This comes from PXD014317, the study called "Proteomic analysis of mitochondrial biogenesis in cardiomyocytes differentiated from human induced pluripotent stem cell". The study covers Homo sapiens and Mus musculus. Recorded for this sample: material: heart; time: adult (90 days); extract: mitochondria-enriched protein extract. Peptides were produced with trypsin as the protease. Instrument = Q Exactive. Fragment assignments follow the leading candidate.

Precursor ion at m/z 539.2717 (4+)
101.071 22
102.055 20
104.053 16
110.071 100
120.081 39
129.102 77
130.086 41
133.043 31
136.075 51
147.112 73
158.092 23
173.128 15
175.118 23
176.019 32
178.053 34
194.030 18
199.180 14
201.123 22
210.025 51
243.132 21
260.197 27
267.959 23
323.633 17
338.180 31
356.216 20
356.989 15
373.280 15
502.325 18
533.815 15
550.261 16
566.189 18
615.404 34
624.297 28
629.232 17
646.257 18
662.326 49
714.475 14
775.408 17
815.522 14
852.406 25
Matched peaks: 147.11 y1+, 260.20 y2+, 373.28 y3+, 502.33 y4+, 615.40 y5+, 714.48 y6+, 815.52 y7+, 533.82 y9++, 356.22 y9+++, 646.26 b5+, 323.63 b5++, 129.10 y1-H2O+, 130.09 y1-NH3+, 629.23 b5-NH3+, 133.04 a1+, 173.13 int TV-CO, 201.12 int TV, 243.13 int LE, 102.06 imm E, 104.05 imm M, 110.07 imm H
Call: C[+57.0215]DVRDPDMVHNTVLELIK, probability 99%
PTMs: carbamidomethylation on C1 | Molecular formula: C91H152N26O30S2 | Calculated monoisotopic mass: 2153.0609 Da | Precursor error: -1.5 ppm | Bonds covered: 9 of 17 | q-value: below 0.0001 | Protein match: 2,4-dienoyl-CoA reductase [(3E)-enoyl-CoA-producing], mitochondrial (Decr1, Q9CQ62) | Taxon: Mus musculus | Measured neutral mass: 2153.058 Da